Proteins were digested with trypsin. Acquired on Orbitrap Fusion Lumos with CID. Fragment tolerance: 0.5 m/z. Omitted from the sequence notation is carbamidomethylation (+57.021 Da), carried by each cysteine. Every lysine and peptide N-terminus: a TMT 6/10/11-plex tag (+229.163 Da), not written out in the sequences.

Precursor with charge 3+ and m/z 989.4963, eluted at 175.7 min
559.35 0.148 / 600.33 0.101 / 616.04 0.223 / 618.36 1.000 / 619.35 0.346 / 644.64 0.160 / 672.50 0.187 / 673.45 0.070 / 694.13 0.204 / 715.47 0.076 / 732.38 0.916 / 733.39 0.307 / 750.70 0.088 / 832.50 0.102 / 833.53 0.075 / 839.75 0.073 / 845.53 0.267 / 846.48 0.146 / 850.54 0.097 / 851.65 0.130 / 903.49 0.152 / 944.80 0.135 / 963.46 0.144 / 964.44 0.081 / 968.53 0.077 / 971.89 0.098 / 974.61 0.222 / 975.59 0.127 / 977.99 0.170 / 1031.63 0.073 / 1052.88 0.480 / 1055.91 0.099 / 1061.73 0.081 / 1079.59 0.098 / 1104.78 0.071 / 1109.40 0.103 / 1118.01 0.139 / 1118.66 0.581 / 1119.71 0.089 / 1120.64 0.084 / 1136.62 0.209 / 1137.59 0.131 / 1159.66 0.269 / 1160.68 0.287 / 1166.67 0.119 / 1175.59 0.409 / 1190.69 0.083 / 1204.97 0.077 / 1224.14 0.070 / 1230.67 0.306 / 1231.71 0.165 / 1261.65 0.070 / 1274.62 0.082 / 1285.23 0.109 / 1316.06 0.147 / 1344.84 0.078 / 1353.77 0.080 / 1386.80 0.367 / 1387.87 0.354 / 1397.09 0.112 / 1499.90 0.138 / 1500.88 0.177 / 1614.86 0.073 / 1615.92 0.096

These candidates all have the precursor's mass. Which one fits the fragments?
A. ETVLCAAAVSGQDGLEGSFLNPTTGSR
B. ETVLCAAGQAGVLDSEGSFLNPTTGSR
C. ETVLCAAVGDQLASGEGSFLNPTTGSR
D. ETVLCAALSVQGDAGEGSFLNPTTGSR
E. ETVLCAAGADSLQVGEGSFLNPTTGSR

Candidate B: ETVLCAAGQAGVLDSEGSFLNPTTGSR.

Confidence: high, 99%
Annotation:
618.36: y6
732.38: y7
845.53: y8
1079.59: y10
1136.62: y11
968.53: y19^2+
1204.97: y24^2+
559.35: b3
672.50: b4
832.50: b5
903.49: b6
974.61: b7
1031.63: b8
1159.66: b9
1230.67: b10
616.04: b10^2+
1386.80: b12
1499.90: b13
750.70: b13^2+
1614.86: b14
851.65: b15^2+
944.80: b17^2+
1061.73: b19^2+
1118.01: b20^2+
600.33: y6-18
715.47: y7-17
1052.88: b19-18^2+
619.35: y6 isotope
673.45: b4 isotope
733.39: y7 isotope
846.48: y8 isotope
975.59: b7 isotope
1137.59: y11 isotope
1231.71: b10 isotope
1387.87: b12 isotope